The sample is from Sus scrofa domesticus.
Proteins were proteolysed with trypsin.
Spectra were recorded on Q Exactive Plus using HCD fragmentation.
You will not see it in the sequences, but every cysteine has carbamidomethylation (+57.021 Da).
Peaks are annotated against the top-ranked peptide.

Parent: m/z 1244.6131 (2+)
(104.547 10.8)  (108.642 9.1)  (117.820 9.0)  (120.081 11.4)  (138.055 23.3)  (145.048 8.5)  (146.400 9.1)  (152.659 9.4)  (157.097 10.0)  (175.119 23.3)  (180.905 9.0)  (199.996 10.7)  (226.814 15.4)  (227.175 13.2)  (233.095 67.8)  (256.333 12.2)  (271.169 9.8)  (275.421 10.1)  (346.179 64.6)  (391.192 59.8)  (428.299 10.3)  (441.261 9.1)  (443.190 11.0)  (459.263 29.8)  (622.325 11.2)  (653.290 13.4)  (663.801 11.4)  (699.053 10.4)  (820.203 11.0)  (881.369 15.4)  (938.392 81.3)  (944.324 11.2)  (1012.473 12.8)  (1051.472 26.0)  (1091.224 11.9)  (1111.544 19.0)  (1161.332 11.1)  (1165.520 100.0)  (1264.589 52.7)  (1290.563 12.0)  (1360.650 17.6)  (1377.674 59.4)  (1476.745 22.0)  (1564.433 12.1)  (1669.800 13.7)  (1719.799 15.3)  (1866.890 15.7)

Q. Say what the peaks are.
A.
120.081: immonium F
175.119: y1
227.175: internal II
233.095: b2
346.179: b3
391.192: y3
459.263: b4
622.325: b5
653.290: y5
881.369: y7
938.392: y8
1012.473: b8
1051.472: y9
1111.544: b9
1165.520: y10
1264.589: y11
1360.650: y12-NH3
1377.674: y12
1476.745: y13
1866.890: y16

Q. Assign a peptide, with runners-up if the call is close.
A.
1. TMIIYFDQVLVNIGNNFDSER [99%]

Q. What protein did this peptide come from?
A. Cerebellin 1 precursor (CBLN1, A8S2B8), residues 81 to 101.